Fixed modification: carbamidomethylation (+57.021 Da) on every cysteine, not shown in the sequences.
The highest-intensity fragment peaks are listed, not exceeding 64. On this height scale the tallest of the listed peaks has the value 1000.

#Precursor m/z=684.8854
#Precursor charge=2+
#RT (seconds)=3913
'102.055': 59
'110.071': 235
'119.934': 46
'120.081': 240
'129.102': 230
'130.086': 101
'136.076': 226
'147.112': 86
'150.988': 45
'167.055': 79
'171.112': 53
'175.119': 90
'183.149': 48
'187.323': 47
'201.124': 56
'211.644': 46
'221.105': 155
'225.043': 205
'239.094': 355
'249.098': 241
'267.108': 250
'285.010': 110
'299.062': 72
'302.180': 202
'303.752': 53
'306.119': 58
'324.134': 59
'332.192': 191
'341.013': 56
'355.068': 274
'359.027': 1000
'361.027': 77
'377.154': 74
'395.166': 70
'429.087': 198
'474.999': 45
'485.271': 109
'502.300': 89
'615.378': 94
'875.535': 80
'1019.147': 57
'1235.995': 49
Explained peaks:
y1 +K: 147.112
y4 +GGA: 332.192
y6 +GI: 502.300
y7 +I: 615.378
y9 +FL: 875.535
b2 +EH: 267.108
b4 +GA: 395.166
y1-H2O: 129.102
y1-NH3: 130.086
y2-NH3: 201.124
y6-NH3: 485.271
b2-H2O: 249.098
b3-H2O: 306.119
b4-H2O: 377.154
a1: 102.055
imm H: 110.071
imm F: 120.081
Possible peptides: {"EHGAVFLIGIGGAK": "secure, 99%"}
Mods: none | Monoisotopic mass: 1367.7561 Da | Error: +0.1 ppm | Share of listed intensity explained: 38% | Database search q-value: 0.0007 | From protein: Aminoacyl-transfer RNA synthetases class-II family profile domain-containing protein (PHATRDRAFT_44902, B7FW24) | Order not shown by the fragments: E1-H2, G3-A4, F6-L7, G9-I10, G11-A13

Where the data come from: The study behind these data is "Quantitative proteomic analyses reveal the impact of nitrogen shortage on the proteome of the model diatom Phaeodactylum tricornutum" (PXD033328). The sample comes from Phaeodactylum tricornutum. The study provides a reference proteome of the model diatom Phaeodactylum tricornutum under nitrogen shortage. Cells were grown for 7 days in triplicate flasks in nitrogen-rich (10N10P) or nitrate-free (00N10P) artificial seawater medium, and proteomes were compared by label-free quantitative proteomics. The sample: strain: Pt1 CCMP2561; material: cells; time: 7 days. Protein digestion was performed with trypsin. Spectra were acquired by HCD fragmentation; the instrument was Q Exactive HF.